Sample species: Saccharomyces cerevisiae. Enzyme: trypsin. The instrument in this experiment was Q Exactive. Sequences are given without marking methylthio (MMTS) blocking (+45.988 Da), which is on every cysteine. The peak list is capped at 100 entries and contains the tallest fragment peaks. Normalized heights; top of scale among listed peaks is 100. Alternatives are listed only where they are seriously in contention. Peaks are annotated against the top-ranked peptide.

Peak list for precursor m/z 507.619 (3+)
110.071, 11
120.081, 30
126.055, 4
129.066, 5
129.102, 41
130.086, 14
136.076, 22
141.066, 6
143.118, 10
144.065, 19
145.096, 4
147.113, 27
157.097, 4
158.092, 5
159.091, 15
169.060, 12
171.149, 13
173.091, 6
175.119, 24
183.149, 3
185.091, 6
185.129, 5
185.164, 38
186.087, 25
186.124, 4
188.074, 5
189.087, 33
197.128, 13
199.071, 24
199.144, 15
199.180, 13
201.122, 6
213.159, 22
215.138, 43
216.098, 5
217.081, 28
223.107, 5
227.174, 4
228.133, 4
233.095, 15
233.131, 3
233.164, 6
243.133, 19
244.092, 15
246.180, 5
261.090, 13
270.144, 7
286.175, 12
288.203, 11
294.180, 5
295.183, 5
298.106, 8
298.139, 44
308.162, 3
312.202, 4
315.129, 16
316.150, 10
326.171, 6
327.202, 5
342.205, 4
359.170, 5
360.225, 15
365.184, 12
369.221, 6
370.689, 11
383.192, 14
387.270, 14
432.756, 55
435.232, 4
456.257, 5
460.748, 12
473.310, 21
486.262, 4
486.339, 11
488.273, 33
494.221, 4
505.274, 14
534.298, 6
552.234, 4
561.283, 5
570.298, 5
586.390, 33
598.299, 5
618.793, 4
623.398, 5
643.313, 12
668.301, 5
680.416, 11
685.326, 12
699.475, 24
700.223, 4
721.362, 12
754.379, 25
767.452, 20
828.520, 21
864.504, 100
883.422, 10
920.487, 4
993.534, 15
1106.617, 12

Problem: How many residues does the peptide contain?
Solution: It has 14 residues.

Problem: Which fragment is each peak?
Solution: 110.071 is imm(H); 158.092 is y1-NH3; 175.119 is y1; 189.087 is a2; 199.071 is b2-H2O; 217.081 is b2; 288.203 is y2; 298.139 is b3-H2O; 312.202 is y5++; 316.150 is b3; 387.270 is y3; 432.756 is y8++; 486.339 is y4; 488.273 is y9-H2O++; 623.398 is y5; 680.416 is y6; 767.452 is y7; 864.504 is y8

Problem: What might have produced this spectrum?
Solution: DTVVLEPSGHVVLR (prob. 0.99)

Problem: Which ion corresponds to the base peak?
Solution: m/z 864.504 is labelled y8, which refers to the last 8 residues (PSGHVVLR), charge 1+.

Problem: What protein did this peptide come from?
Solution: Iron transport multicopper oxidase FET5 (FET5, P43561), residues 471 to 484.

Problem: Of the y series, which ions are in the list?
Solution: y1, y2, y3, y4, y5, y6, y7 and y8.

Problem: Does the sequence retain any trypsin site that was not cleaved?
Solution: Missed sites: 0.